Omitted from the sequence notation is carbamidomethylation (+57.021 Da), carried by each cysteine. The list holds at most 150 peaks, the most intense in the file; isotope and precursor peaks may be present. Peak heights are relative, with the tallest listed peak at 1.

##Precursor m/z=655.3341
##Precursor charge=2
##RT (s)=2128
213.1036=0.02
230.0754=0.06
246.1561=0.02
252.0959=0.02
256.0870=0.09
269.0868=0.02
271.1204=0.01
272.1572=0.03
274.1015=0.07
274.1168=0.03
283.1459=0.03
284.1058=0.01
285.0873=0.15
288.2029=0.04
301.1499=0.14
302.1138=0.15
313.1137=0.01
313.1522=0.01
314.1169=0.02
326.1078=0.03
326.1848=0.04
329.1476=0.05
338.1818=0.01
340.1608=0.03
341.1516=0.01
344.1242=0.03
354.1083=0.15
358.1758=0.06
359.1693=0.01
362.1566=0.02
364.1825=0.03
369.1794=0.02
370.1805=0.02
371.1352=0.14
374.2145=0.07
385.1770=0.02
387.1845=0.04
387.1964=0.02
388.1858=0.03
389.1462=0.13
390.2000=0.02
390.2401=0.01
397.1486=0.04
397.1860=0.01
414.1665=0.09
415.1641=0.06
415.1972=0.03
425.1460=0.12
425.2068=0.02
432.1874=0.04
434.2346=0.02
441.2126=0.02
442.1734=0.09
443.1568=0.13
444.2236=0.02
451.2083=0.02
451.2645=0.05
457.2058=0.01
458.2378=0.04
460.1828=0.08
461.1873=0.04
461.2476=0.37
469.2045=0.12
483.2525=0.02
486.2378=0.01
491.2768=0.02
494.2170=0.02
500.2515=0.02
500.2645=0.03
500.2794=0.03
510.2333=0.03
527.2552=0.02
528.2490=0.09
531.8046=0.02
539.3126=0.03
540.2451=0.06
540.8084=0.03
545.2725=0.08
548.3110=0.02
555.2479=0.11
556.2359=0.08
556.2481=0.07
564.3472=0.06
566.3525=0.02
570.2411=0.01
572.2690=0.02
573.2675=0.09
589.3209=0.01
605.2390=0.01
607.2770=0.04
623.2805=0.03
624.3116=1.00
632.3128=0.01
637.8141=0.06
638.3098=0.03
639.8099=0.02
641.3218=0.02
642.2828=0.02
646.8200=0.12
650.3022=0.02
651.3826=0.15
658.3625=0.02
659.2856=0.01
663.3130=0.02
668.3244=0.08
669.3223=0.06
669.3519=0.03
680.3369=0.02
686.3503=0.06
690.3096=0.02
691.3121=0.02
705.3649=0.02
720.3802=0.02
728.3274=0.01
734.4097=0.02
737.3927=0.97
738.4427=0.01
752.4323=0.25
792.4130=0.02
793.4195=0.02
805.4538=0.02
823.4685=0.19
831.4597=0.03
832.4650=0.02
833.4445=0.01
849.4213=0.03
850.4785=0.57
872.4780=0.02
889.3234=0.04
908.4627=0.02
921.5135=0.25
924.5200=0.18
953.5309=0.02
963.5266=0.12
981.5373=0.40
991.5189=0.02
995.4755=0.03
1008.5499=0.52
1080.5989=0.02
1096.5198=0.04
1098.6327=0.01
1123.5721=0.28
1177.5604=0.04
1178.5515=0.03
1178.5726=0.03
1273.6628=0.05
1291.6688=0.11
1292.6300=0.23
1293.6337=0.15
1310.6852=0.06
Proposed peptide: WDSALLYSQAR [99%]
Formula: C59H88N16O18
Theoretical neutral mass: 1308.6463 Da
Precursor mass error: +5.6 ppm
Matched intensity: 48%
Neutral mass: 1308.654 Da
Fragment ions: 246.1561 (y2) | 374.2145 (y3) | 461.2476 (y4) | 624.3116 (y5) | 737.3927 (y6) | 850.4785 (y7) | 921.5135 (y8) | 1008.5499 (y9) | 1123.5721 (y10) | 302.1138 (b2) | 389.1462 (b3) | 460.1828 (b4) | 573.2675 (b5) | 686.3503 (b6) | 849.4213 (b7) | 444.2236 (y4-NH3) | 833.4445 (y7-NH3) | 991.5189 (y9-NH3) | 284.1058 (b2-H2O) | 371.1352 (b3-H2O) | 442.1734 (b4-H2O) | 274.1168 (a2) | 432.1874 (a4) | 545.2725 (a5) | 646.8200 (parent-NH3^2) | 274.1015 (int(DSA)) | 387.1845 (int(DSAL)) | 390.2401 (int(LLY)) | 461.1873 (b4 13C)

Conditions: The sample originates from Caulobacter vibrioides NA1000. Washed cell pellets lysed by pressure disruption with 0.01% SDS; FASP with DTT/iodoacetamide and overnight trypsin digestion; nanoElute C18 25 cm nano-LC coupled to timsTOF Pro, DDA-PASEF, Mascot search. Enzyme used for proteolysis: trypsin. Which instrument? timsTOF Pro.